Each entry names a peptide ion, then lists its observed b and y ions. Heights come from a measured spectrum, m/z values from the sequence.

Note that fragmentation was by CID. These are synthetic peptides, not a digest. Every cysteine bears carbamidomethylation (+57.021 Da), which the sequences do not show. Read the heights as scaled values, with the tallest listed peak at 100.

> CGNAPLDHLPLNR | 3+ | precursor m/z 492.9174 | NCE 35
-----
[175.119, 4] [y1]
[201.627, 6] [y3++]
[218.059, 9] [b2]
[306.695, 4] [y5++]
[332.102, 16] [b3]
[375.224, 27] [y6++]
[402.246, 6] [y3]
[403.139, 25] [b4]
[433.185, 35] [b8++]
[499.299, 100] [y4]
[500.192, 26] [b5]
[537.806, 85] [y9++]
[538.253, 51] [b10++]
[573.325, 60] [y10++]
[594.795, 2] [b11++]
[612.383, 25] [y5]
[613.276, 10] [b6]
[630.346, 79] [y11++]
[651.817, 4] [b12++]
[658.857, 22] [y12++]
[728.303, 11] [b7]
[749.442, 2] [y6]
[864.469, 2] [y7]
[865.362, 10] [b8]
-----

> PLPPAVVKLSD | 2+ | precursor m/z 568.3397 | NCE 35
-----
[211.144, 2] [b2]
[463.271, 100] [y9++]
[828.483, 2] [y8]
[925.535, 13] [y9]
-----

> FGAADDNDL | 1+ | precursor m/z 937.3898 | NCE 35
-----
[347.171, 1] [b4]
[462.198, 14] [b5]
[476.199, 1] [y4]
[577.225, 21] [b6]
[591.226, 11] [y5]
[662.263, 15] [y6]
[691.268, 14] [b7]
[733.300, 12] [y7]
[790.321, 5] [y8]
[806.295, 100] [b8]
-----

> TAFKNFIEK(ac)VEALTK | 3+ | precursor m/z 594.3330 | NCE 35
-----
[173.092, 3] [b2]
[248.160, 8] [y2]
[281.653, 3] [b5++]
[320.160, 2] [b3]
[330.700, 2] [y6++]
[355.187, 2] [b6++]
[361.245, 4] [y3]
[411.729, 7] [b7++]
[415.753, 12] [y7++]
[432.282, 13] [y4]
[448.255, 2] [b4]
[476.250, 9] [b8++]
[480.274, 21] [y8++]
[536.816, 12] [y9++]
[561.324, 100] [y5]
[562.298, 13] [b5]
[610.837, 19] [b10++]
[660.393, 47] [y6]
[667.372, 3] [y11++]
[675.359, 13] [b11++]
[709.367, 17] [b6]
[710.877, 15] [b12++]
[731.419, 12] [y12++]
[767.419, 22] [b13++]
[804.953, 92] [y13++]
[817.943, 29] [b14++]
[822.451, 23] [b7]
[830.498, 19] [y7]
[840.472, 5] [y14++]
[951.493, 8] [b8]
[959.541, 28] [y8]
[1121.599, 3] [b9]
-----